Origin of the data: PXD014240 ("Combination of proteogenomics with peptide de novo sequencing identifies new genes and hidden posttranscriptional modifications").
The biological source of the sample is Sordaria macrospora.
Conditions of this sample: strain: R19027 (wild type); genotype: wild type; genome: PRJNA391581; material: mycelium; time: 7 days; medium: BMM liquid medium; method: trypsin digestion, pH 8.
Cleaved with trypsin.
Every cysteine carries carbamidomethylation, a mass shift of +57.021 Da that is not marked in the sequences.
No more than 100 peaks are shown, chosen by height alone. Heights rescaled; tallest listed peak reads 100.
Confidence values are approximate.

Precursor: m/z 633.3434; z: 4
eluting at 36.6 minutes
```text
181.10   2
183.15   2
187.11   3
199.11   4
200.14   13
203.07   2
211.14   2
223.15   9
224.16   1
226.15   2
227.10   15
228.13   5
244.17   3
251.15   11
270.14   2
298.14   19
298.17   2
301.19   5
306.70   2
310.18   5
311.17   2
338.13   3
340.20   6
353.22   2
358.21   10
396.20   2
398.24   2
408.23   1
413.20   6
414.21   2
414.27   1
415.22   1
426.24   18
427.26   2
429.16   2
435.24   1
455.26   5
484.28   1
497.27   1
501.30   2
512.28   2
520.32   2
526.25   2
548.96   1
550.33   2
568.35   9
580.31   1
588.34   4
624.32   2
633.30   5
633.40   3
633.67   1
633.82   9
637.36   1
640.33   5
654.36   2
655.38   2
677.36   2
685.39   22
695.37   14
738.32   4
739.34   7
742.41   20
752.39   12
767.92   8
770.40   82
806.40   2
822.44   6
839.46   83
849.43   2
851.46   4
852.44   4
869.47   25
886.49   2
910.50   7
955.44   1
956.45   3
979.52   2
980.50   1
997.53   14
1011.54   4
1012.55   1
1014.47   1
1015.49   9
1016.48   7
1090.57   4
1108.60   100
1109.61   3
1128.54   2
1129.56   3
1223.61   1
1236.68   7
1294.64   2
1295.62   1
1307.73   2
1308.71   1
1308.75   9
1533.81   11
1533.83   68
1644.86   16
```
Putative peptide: KAGTPLSDVQPEAKPTAPGPSSLGPK, 99%
PTMs: none; Molecular formula: C111H184N30O37; Theoretical neutral mass: 2529.3439 Da; Bond coverage: 21 of 25; From protein: Methyltransferase (SMACR_01942, A0A8S8ZGM6); Species: Sordaria macrospora; Residues whose order the peaks leave open: K1-A2, G3-T4, P11-E12, P25-K26
Peak labels: 244.17 (y2), 301.19 (y3), 414.27 (y4), 501.30 (y5), 251.15 (y5 2+), 588.34 (y6), 685.39 (y7), 742.41 (y8), 839.46 (y9), 910.50 (y10), 1011.54 (y11), 1108.60 (y12), 1236.68 (y13), 1307.73 (y14), 654.36 (y14 2+), 1533.83 (y16), 200.14 (b2), 358.21 (b4), 455.26 (b5), 228.13 (b5 2+), 568.35 (b6), 655.38 (b7), 770.40 (b8), 869.47 (b9), 435.24 (b9 2+), 997.53 (b10), 1223.61 (b12), 677.36 (b21 3+), 226.15 (y2-H2O), 484.28 (y5-NH3), 822.44 (y9-NH3), 497.27 (y11-H2O 2+), 1090.57 (y12-H2O), 1644.86 (y17-NH3), 340.20 (b4-H2O), 550.33 (b6-H2O), 637.36 (b7-H2O), 752.39 (b8-H2O), 851.46 (b9-H2O), 852.44 (b9-NH3), 426.24 (b9-H2O 2+), 979.52 (b10-H2O), 980.50 (b10-NH3), 427.26 (a5), 181.10 (internal TP-H2O), 183.15 (internal PL-CO), 199.11 (internal TP), 203.07 (internal SD), 211.14 (internal PL), 227.10 (internal PE), 270.14 (internal PTA), 298.14 (internal PEA), 298.17 (internal PLS), 398.24 (internal AKPT), 413.20 (internal PLSD), 415.22 (internal LSDV), 640.33 (internal PLSDVQ), 1109.61 (y12 13C)
Probable second peptide in the scan: HLYLPDTDYK (2+), giving 310.18 (y2), 414.21 (b3), 526.25 (y4), 738.32 (y6), 955.44 (b8)